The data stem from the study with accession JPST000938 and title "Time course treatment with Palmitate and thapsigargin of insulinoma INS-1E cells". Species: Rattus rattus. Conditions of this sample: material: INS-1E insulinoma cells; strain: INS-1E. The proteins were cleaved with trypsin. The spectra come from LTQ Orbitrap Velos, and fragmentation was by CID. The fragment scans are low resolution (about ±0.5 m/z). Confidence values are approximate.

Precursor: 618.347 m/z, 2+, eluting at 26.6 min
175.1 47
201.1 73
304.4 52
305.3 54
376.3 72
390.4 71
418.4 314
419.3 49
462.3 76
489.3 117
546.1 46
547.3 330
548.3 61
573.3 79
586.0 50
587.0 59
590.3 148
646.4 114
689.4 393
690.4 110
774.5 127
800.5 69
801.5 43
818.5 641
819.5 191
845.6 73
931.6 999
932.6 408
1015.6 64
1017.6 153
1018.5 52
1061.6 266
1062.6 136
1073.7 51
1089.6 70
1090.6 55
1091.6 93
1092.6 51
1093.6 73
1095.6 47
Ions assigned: 175.1: y1+ +R | 462.3: y4+ +ATD | 590.3: y5+ +Q | 689.4: y6+ +V | 818.5: y7+ +E | 418.4: b1+ +[iTRAQ8plex]-L | 547.3: b2+ +E | 646.4: b3+ +V | 774.5: b4+ +Q | 845.6: b5+ +A | 1061.6: b7+ +TD | 573.3: y5-NH3+ | 800.5: y7-H2O+ | 390.4: a1+ | 419.3: b1+ isotope | 548.3: b2+ isotope | 690.4: y6+ isotope | 819.5: y7+ isotope | 1062.6: b7+ isotope
Shortlist:
1) [iTRAQ8plex]-LEVQATDR	very strong, 99%
PTMs: an iTRAQ 8-plex tag on the N-terminus; Formula: C45[13C]7H90N15[15N]O18; Calculated monoisotopic mass: 1234.6824 Da; Intensity explained: 55%; Cleavages seen: 6 of 7; Protein: DNA topoisomerase 1 (Top1, Q9WUL0); Location: 703-710; Neutral mass: 1234.679 Da; Residues the ladder does not order: T6-D7